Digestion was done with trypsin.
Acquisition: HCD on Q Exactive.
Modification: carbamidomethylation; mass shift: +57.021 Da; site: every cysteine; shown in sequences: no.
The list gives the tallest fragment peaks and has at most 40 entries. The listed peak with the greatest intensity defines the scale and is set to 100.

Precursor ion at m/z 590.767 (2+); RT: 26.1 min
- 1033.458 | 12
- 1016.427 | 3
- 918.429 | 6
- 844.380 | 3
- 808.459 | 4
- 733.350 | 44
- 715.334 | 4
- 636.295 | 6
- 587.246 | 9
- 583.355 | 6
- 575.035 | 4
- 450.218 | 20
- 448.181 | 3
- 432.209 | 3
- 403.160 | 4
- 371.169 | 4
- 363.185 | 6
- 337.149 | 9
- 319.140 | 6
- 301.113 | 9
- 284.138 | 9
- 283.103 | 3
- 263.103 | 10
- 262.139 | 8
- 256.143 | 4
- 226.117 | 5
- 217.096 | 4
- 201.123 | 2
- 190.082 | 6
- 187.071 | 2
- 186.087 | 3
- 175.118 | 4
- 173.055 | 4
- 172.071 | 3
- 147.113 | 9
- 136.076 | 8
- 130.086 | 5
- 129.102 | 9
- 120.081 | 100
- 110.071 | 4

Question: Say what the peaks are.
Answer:
F immonium: 120.081
y1-H2O: 129.102
y1-NH3: 130.086
y1: 147.113
int N[+0.9840]G: 173.055
int GQ: 186.087
int QP: 226.117
int PW-CO: 256.143
y2: 262.139
b2: 263.103
int PW: 284.138
int N[+0.9840]GQ: 301.113
y3: 363.185
int PWS: 371.169
y4-H2O: 432.209
b4: 448.181
y4: 450.218
int PWSTD: 587.246
y5: 636.295
y6-H2O: 715.334
y6: 733.350
y7-NH3: 844.380
y8: 918.429
y9: 1033.458

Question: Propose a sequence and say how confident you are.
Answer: FN[+0.9840]GQPWSTDK, almost certain, 99%

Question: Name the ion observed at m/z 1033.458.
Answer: m/z 1033.458 = y9; the last 9 residues (NGQPWSTDK), charge 1+.

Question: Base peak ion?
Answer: The peak at m/z 120.081 is assigned to F immonium, which represents the immonium ion of phenylalanine.